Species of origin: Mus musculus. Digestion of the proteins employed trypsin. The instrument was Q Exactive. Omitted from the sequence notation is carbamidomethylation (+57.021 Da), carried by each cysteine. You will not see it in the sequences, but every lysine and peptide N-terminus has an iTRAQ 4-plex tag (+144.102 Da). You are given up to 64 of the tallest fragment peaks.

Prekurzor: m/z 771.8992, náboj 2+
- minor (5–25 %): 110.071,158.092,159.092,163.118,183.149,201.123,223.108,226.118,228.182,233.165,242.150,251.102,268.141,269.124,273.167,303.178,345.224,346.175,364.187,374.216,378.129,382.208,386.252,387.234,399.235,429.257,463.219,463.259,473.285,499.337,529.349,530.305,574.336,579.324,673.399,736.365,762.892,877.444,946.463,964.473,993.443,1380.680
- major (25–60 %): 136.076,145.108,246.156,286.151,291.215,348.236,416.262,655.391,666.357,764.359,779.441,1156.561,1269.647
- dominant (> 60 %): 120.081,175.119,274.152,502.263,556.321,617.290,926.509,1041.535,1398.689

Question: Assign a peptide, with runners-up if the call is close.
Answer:
#1 ELN[Deamidated]DFISYLQR, near certain, 99%

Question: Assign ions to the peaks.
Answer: 120.081 is imm(F), 136.076 is imm(Y), 145.108 is cleaved tag, 158.092 is y1-NH3, 175.119 is y1, 201.123 is int IS, 223.108 is int SY-CO, 242.150 is int LQ, 246.156 is a1, 251.102 is int SY, 274.152 is b1, 286.151 is y2-NH3, 303.178 is y2, 346.175 is int ISY-H2O, 364.187 is int ISY, 378.129 is int N[Deamidated]DF, 387.234 is b2, 399.235 is y3-NH3, 416.262 is y3, 463.219 is int DFIS, 502.263 is b3, 579.324 is y4, 617.290 is b4, 666.357 is y5, 736.365 is a5, 762.892 is p-H2O^2, 764.359 is b5, 779.441 is y6, 877.444 is b6, 926.509 is y7, 946.463 is b7-H2O, 964.473 is b7, 1041.535 is y8, 1156.561 is y9, 1269.647 is y10

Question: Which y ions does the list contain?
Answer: y1, y2, y3, y4, y5, y6, y7, y8, y9 and y10.